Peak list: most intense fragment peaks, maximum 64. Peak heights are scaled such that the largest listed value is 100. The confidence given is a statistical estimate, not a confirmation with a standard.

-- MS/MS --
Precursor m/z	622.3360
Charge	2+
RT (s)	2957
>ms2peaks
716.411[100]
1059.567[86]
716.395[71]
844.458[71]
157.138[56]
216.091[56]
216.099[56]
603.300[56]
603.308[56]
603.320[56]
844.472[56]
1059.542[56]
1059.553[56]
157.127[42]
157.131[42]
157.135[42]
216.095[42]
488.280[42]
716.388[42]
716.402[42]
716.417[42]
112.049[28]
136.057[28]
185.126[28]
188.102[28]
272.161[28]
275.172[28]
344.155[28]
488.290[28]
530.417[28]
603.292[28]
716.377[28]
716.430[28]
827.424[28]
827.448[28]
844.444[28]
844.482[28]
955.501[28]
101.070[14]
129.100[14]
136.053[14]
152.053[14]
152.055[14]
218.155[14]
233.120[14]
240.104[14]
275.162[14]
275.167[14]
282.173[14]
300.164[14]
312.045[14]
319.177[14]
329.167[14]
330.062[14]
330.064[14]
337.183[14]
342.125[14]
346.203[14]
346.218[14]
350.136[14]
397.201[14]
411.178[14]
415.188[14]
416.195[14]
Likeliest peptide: AISQQLDAAAGAK
Probability: 99%
Modified residues: none | Formula: C52H90N16O19 | Calculated monoisotopic mass: 1242.6568 Da | Taxon: Chlamydomonas reinhardtii | Neutral mass: 1242.657 Da | Residues whose order the peaks leave open: A1-I2, G11-K13
Explained peaks: 716.395 = y8; 844.458 = y9; 603.308 = y7; 1059.542 = y11; 157.135 = a2; 488.280 = y6; 185.126 = b2; 272.161 = b3; 275.172 = y3; 344.155 = internal SQQ; 827.424 = b8; 955.501 = y10-NH3; 101.070 = Q immonium; 129.100 = y1-H2O; 346.203 = y4

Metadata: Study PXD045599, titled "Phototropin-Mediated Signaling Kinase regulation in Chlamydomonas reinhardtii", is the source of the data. This sample is of Chlamydomonas reinhardtii origin. The protein sample was treated with trypsin for digestion. The data come from TripleTOF 5600.